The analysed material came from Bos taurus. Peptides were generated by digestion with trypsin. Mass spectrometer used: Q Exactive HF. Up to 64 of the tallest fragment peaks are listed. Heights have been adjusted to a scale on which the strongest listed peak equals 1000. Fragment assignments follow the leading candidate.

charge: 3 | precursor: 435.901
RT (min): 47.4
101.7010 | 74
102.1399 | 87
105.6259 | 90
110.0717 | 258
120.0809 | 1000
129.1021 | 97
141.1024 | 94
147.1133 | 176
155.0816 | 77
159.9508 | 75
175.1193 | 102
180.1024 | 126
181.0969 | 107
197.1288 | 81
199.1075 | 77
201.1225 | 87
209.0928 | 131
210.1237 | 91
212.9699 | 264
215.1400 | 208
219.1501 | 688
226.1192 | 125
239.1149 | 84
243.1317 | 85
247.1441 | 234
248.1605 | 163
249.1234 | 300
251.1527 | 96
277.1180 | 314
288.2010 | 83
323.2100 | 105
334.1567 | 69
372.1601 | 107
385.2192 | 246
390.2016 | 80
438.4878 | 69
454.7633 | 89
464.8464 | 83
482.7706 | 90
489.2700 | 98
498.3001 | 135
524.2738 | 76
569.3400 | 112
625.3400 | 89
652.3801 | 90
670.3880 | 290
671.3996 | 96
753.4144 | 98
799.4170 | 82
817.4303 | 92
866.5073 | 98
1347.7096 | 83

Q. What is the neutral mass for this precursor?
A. 1304.681 Da, calculated as (m/z − 1.00728) × 3.

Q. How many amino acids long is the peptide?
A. 11 amino acid residues.

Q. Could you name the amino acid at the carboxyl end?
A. Lysine [K].

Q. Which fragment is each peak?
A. F immonium at 120.0809 | a2 at 219.1501 | internal-FE at 277.1180 | internal-FE-CO at 249.1234 | y6 at 670.3880 | H immonium at 110.0717 | y3 at 385.2192 | b2 at 247.1441 | internal-EL-CO at 215.1400 | y1 at 147.1133 | y2 at 248.1605 | y4 at 498.3001 | y5 at 569.3400 | y8-CH4SO at 866.5073 | b4 at 489.2700 | y1-H2O at 129.1021 | y7 at 817.4303 | y6-H2O at 652.3801 | internal-EL at 243.1317 | internal-HT at 239.1149 | y7-H2O at 799.4170 | internal-FEL at 390.2016

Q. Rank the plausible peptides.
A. VFELM[Oxidation]TALHTK
Conf.: high

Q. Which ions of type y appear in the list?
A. y1, y2, y3, y4, y5, y6 and y7.